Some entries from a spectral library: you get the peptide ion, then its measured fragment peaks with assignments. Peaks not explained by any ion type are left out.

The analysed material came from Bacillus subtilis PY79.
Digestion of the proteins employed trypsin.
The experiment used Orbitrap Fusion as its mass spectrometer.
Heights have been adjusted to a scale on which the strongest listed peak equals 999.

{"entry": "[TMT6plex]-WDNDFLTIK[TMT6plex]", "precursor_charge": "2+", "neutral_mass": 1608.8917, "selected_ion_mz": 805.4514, "masses": [120.08,230.17,376.28,416.25,489.36,531.28,590.41,685.49,703.49,760.35,850.56,879.42,907.42,1020.50,1103.54,1121.55], "heights": [118,999,441,67,119,203,166,72,69,512,125,78,222,155,127,91], "label": ["Imm-F","cleaved tag","y1","b1","y2","b2","y3","y4-H2O","y4","b4","y5","a5","b5","b6","b7-H2O","b7"]}
Est. probability: 99%

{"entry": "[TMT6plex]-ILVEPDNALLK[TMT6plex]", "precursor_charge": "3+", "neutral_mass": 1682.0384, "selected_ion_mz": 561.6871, "masses": [213.09,230.17,315.26,327.13,343.26,376.28,456.34,489.36,555.41,602.45,656.46,684.45,896.53], "heights": [80,364,56,161,152,999,301,604,331,245,59,605,87], "label": ["PD internal","cleaved tag","a1","PDN internal","b1","y1","b2","y2","b3","y3","y4-NH3","b4","b6"]}
Est. probability: 99%

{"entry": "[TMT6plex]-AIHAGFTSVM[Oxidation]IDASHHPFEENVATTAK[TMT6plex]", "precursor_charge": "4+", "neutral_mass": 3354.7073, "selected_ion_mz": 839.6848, "masses": [110.07,120.08,230.17,301.21,376.28,414.29,447.31,507.78,548.36,551.35,622.39,649.41,679.41,720.45,798.49,826.48,909.52,927.53,996.56,1095.61,1260.67,1435.77], "heights": [408,128,780,191,659,426,546,233,511,999,492,761,967,636,613,554,488,268,630,402,251,309], "label": ["Imm-H","Imm-F","cleaved tag","b1","y1","b2","y2","b8++","y3","b3","b4","y4","b5","y5","a6","b6","b7-H2O","b7","b8-H2O","b9-H2O","b10","y11"]}
Est. probability: 99%